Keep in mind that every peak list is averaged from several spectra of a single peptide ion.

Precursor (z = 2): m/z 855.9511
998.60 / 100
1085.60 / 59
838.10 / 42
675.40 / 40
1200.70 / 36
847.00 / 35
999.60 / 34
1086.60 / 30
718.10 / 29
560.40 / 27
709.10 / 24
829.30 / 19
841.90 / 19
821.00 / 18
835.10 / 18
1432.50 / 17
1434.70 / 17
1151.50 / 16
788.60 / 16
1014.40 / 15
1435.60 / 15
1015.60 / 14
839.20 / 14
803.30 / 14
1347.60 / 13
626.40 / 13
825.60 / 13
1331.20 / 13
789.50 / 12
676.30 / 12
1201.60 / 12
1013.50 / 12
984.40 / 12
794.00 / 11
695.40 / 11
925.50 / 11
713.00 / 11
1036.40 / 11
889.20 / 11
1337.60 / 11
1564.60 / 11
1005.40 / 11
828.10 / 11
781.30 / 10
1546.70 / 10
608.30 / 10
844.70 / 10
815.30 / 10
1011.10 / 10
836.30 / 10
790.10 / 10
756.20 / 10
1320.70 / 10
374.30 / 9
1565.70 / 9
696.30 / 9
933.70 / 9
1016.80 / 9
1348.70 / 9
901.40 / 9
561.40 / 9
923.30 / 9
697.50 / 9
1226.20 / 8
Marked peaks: {"y3": 374.30, "y5": 560.40, "y5 iso1": 561.40, "b5-H2O": 608.30, "b5": 626.40, "y6": 675.40, "y6 iso1": 676.30, "b6-H2O": 695.40, "y13++": 718.10, "y7": 788.60, "prec-H2O++": 847.00, "y8": 901.40, "y9": 998.60, "y9 iso1": 999.60, "b9": 1036.40, "y10": 1085.60, "y10 iso1": 1086.60, "b10": 1151.50, "y11": 1200.70, "y11 iso1": 1201.60, "b12": 1337.60, "y12": 1347.60, "y12 iso1": 1348.70, "y13": 1434.70, "y13 iso1": 1435.60, "b14-H2O": 1546.70}
Candidate sequences:
#1 IYSFDSPLLDSVQVK, 99%
PTMs: none
Molecular formula: C79H123N17O25
Calculated monoisotopic mass: 1709.8876 Da
Intensity explained: 55%
Backbone bonds with an ion: 10 of 14
Order not shown by the fragments: I1-Y2, S11-V12, Q13-K15

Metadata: Species: Schizosaccharomyces pombe. Fragmentation = CID. Fragment m/z values are accurate only to about 0.5.